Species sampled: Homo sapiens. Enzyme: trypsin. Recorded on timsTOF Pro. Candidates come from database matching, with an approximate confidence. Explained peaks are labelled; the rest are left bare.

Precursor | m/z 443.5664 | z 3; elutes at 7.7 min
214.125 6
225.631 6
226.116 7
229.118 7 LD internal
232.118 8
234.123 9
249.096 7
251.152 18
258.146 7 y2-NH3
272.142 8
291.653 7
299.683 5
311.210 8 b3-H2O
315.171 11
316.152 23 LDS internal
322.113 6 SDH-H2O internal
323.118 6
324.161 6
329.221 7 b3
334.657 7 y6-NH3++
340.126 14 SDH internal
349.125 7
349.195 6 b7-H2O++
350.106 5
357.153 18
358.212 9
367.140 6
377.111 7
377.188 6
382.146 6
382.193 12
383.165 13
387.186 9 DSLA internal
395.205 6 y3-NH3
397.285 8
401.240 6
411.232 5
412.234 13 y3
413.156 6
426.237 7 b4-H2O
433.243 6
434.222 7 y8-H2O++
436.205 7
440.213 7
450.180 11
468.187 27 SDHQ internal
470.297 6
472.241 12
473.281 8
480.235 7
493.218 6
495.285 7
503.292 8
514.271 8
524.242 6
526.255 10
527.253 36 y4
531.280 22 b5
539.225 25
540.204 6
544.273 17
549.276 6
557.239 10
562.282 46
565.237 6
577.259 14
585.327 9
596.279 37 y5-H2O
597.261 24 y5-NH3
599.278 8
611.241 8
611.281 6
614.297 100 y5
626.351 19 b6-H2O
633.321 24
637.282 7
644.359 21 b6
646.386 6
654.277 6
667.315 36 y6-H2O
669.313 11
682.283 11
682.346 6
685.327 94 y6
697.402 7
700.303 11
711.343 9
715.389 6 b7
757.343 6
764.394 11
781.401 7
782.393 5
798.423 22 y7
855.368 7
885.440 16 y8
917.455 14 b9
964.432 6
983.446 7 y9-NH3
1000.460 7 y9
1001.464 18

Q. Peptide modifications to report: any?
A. Modifications to report: none.

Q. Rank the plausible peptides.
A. SKLDSLASDHQK
Reliability: 0.99
Other possibilities: none found

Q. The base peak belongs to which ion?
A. m/z 614.297 = y5; the last 5 residues (SDHQK), charge 1+.

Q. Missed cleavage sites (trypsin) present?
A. 1: after K2.

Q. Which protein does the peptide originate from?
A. CAP-Gly domain-containing linker protein 2 (CLIP2, Q9UDT6), residues 615 to 626.

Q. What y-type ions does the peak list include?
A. y3, y4, y5, y6, y7, y8 and y9.